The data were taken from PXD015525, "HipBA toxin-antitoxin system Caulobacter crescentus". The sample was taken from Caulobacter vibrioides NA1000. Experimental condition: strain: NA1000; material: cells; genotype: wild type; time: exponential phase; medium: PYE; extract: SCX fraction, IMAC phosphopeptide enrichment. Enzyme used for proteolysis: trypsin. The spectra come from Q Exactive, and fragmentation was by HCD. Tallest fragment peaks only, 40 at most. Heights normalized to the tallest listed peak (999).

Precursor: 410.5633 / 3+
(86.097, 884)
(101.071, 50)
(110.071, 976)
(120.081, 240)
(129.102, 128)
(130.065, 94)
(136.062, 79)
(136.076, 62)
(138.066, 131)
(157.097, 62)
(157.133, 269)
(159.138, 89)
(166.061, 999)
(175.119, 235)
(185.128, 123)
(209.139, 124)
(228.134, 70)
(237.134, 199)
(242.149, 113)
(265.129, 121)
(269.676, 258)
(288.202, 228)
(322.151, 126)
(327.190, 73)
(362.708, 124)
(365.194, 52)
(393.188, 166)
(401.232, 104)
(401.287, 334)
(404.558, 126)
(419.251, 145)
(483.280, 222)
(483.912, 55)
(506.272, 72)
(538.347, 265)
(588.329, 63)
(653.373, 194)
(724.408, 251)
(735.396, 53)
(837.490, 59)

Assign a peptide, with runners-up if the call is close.
[Formyl]-HVGALADHILR (90%)

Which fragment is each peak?
86.10 immonium L/I; 110.07 immonium H; 129.10 internal VG-CO; 138.07 a_1+; 157.10 internal VG; 157.13 internal AL-CO; 166.06 b_1+; 175.12 y_1+; 185.13 internal AL; 228.13 internal VGA; 237.13 a_2+; 242.15 internal GAL; 265.13 b_2+; 269.68 y_4++; 288.20 y_2+; 322.15 b_3+; 327.19 y_5++; 362.71 y_6++; 365.19 a_4+; 393.19 b_4+; 401.29 y_3+; 404.56 p-H2O+++; 419.25 y_7++; 483.28 y_9++; 506.27 b_5+; 538.35 y_4+; 653.37 y_5+; 724.41 y_6+; 837.49 y_7+

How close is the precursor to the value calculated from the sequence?
Calculation gives m/z 410.5632, hence an error of +0.3 ppm.

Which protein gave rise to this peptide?
Ribosomal silencing factor RsfS (rsfS, A0A0H3CCI2), residues 75 to 85.